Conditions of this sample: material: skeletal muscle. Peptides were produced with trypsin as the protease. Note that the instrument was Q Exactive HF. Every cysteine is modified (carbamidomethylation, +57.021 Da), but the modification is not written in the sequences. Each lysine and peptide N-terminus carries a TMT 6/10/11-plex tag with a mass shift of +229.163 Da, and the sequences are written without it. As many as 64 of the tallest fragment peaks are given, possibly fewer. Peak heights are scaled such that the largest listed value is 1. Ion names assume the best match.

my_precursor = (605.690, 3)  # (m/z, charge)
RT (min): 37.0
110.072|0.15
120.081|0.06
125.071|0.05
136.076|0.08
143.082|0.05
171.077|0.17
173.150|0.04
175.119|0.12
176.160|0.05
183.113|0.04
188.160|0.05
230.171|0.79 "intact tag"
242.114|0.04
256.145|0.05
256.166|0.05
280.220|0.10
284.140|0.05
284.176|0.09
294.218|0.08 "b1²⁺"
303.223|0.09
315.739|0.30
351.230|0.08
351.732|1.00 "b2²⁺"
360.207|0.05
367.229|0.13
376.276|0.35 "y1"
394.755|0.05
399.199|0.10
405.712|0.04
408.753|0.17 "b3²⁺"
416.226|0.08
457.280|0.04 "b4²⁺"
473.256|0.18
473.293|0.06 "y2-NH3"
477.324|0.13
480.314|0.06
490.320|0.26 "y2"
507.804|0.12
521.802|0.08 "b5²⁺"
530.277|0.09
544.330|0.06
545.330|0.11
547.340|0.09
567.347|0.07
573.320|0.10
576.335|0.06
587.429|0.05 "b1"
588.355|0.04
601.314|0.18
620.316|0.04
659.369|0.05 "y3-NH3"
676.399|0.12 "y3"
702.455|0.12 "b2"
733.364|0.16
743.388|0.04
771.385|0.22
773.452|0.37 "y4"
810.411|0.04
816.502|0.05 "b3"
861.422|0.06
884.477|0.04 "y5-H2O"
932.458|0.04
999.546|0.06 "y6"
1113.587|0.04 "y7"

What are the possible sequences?
KN(+0.98)NPEPWNK
Assignment confidence: probable, 90%

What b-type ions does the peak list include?
b1, b2, b3, b4 and b5.

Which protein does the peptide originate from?
Cytochrome c oxidase subunit NDUFA4 (Ndufa4, Q62425), residues 48 to 56.

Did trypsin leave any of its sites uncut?
Yes, 1: after K1.